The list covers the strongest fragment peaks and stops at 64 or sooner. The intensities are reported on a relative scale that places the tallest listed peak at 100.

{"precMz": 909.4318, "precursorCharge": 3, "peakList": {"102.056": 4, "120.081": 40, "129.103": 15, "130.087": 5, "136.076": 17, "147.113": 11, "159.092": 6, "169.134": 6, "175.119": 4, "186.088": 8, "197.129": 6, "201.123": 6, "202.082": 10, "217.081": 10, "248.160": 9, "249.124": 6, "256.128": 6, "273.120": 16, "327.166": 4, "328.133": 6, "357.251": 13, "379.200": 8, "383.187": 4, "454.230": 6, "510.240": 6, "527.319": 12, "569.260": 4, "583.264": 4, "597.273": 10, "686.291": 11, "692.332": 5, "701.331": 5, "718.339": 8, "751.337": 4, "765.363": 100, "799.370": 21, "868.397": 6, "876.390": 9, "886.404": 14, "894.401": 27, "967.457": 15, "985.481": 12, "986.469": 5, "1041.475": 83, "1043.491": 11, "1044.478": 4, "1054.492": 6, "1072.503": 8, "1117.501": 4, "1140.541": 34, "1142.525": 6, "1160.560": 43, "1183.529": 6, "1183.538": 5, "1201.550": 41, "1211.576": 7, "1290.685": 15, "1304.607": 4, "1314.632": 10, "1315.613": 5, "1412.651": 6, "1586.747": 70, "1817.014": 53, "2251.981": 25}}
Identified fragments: 147.113 is y1 +K; 248.160 is y2 +T; 379.200 is y3 +M; 510.240 is y4 +M; 597.273 is y5 +S; 765.363 is y7 +PA; 383.187 is y7²⁺; 894.401 is y8 +E; 1041.475 is y9 +F; 1140.541 is y10 +V; 1211.576 is y11 +A; 1412.651 is y13 +SN; 686.291 is b5; 799.370 is b6 +L; 886.404 is b7 +S; 985.481 is b8 +V; 1072.503 is b9 +S; 1201.550 is b10 +E; 1314.632 is b11 +I; 701.331 is b12²⁺ +S; 1586.747 is b14 +NA; 129.103 is y1-H2O; 130.087 is y1-NH3; 876.390 is y8-H2O; 868.397 is b7-H2O; 967.457 is b8-H2O; 1054.492 is b9-H2O; 1183.538 is b10-H2O; 692.332 is b12-H2O²⁺; 186.088 is int NA; 201.123 is int LS; 202.082 is int SN; 217.081 is int SE; 256.128 is int PAS; 273.120 is int SNA; 102.056 is immonium E; 120.081 is immonium F; 136.076 is immonium Y
Best hit: AYH(cam)EQLSVSEISNAVFEPASMMTK
Probability: 65%
Other contenders: AYHE(cam)QLSVSEISNAVFEPASMMTK (prob. 5%); none of these (prob. 30%)
Same sequence; the site is what is uncertain.
Precursor neutral mass: 2725.274 Da

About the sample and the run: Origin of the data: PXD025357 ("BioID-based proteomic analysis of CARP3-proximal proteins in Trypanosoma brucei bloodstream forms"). Source species: Trypanosoma brucei. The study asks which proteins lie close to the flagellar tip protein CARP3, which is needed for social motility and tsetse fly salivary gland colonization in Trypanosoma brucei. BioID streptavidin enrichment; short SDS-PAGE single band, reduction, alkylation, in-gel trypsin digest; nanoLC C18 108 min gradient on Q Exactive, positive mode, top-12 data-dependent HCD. Sample details: material: cells; time: bloodstream form. enzyme=trypsin. Mass spectrometer used: Q Exactive. Processing: isotope clusters collapsed and converted to charge 1; other peaks left as measured.